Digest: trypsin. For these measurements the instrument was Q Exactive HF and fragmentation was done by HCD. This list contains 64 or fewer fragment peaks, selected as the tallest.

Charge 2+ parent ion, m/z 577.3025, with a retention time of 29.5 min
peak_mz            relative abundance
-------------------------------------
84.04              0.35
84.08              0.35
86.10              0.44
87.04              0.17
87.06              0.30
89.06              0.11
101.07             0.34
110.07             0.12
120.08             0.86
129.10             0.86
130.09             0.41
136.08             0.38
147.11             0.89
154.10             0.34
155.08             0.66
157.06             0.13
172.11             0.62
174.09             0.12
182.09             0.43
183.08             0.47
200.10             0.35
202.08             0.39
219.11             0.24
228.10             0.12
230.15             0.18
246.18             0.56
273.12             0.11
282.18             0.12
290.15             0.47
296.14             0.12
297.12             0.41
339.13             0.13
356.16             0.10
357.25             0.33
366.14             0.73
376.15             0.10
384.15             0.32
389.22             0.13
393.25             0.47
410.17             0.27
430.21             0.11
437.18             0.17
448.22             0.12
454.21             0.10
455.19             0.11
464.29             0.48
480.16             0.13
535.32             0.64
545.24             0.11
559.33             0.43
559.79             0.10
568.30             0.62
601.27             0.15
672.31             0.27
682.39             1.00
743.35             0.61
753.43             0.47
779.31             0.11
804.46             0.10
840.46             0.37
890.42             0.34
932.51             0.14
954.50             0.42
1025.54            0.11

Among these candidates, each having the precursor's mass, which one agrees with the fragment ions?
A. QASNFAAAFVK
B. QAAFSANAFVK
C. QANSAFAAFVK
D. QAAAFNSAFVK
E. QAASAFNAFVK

Candidate C. Matched b and y ion counts: 9 for A, 7 for B, 11 for C, 7 for D and 7 for E.

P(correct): 99%
Fragment annotation: 682.39: y6, 147.11: y1, 129.10: y1-H2O, 120.08: immonium F, 535.32: y5, 568.30: precursor-H2O(2+), 172.11: a2, 743.35: b8-H2O, 246.18: y2, 464.29: y4, 290.15: internal-AFA, 393.25: y3, 183.08: b2-NH3, 753.43: y7, 182.09: b2-H2O, 954.50: y9, 297.12: b3-NH3, 130.09: y1-NH3, 202.08: internal-NS, 840.46: y8, 200.10: b2, 84.08: immonium K-NH3, 84.04: immonium Q-NH3, 890.42: b9-H2O, 101.07: a1, 384.15: b4-NH3, 87.06: immonium N, 672.31: b7-H2O, 219.11: internal-AF, 601.27: b6-H2O, 389.22: internal-AAFV, 296.14: b3-H2O, 174.09: internal-NS-CO, 1025.54: y10, 273.12: internal-ANS, 455.19: b5-NH3, 454.21: b5-H2O